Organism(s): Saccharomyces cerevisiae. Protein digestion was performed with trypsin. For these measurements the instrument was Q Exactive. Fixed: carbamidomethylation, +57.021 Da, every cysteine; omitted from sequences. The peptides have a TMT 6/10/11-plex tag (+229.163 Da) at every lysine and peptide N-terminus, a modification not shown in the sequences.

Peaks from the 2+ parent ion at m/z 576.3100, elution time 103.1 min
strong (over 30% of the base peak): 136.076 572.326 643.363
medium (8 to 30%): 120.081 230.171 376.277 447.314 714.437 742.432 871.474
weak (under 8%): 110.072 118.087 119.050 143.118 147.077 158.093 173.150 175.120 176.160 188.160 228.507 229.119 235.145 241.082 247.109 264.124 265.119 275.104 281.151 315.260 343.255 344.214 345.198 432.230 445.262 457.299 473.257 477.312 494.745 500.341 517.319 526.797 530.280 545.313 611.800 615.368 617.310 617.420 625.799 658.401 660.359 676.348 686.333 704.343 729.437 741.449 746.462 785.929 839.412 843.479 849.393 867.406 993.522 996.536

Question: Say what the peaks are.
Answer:
y(1)+ +V: 118.09
y(2)+ +Y: 281.15
b(1)+ +L: 343.26
b(2)+ +N: 457.30
b(3)+ +D: 572.33
b(4)+ +A: 643.36
b(5)+ +V: 742.43
b(6)+ +E: 871.47
a(1)+: 315.26
a(4)+: 615.37
a(5)+: 714.44
a(6)+: 843.48
internal VE: 229.12
immonium Y: 136.08
cleaved tag: 230.17

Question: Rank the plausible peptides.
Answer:
1. LNDAVEYV - 0.99

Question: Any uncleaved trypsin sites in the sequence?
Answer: Count: 0.

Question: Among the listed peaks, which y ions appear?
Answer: y1 and y2.